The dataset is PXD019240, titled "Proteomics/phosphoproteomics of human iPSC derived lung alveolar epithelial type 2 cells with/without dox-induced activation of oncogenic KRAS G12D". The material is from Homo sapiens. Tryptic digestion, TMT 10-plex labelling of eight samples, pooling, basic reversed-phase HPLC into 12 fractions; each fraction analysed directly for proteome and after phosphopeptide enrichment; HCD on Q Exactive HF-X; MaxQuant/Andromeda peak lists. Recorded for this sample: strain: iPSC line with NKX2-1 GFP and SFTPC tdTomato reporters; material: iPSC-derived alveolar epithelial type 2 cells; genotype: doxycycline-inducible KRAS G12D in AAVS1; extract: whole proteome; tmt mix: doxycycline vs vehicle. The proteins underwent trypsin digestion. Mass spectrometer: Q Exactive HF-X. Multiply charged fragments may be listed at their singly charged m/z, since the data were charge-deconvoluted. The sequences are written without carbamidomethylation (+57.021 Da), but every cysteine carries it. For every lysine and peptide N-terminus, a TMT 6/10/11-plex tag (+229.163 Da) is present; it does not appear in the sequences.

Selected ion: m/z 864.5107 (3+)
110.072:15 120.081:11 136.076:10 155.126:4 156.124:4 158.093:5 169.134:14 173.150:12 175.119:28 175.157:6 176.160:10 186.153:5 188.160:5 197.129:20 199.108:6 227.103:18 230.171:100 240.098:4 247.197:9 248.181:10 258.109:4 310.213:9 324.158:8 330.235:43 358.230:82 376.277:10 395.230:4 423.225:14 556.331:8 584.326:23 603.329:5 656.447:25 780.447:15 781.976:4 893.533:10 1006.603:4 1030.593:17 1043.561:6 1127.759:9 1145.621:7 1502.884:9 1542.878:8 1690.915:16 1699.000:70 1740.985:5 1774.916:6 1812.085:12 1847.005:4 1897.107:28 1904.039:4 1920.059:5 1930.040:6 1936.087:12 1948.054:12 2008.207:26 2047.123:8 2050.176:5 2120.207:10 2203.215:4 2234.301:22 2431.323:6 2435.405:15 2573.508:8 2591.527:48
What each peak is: 175.119 = y1 +R; 656.447 = y6; 1030.593 = y10; 1145.621 = y11 +D; 1502.884 = y12 +K; 1699.000 = y14 +PV; 1812.085 = y15 +I; 2008.207 = y17 +PV; 2234.301 = y19 +PE; 358.230 = b1 +Q; 584.326 = b3 +PE; 780.447 = b5 +PV; 893.533 = b6 +I; 1936.087 = b14; 2120.207 = b16 +LA; 158.093 = y1-NH3; 330.235 = a1; 556.331 = a3; 2591.527 = precursor; 169.134 = int. PV-CO; 197.129 = int. PV; 199.108 = int. PE-CO; 227.103 = int. PE; 310.213 = int. PVI; 324.158 = int. PEP; 423.225 = int. PEPV; 230.171 = whole tag
Best match: QPEPVIPVKDATSDLAIIAR
Posterior probability: 99%
Other candidates: none in contention
Molecular formula: C111[13C]8H201N27[15N]2O34
Calculated mass: 2590.5100 Da
Intensity explained: 69%
Cleavages seen: 10 of 19
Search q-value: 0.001
Organism: Homo sapiens
Observed mass: 2590.510 Da
Residues whose order the peaks leave open: P2-E3, P4-V5, P7-V8, A11-D14, L15-A16, I17-A19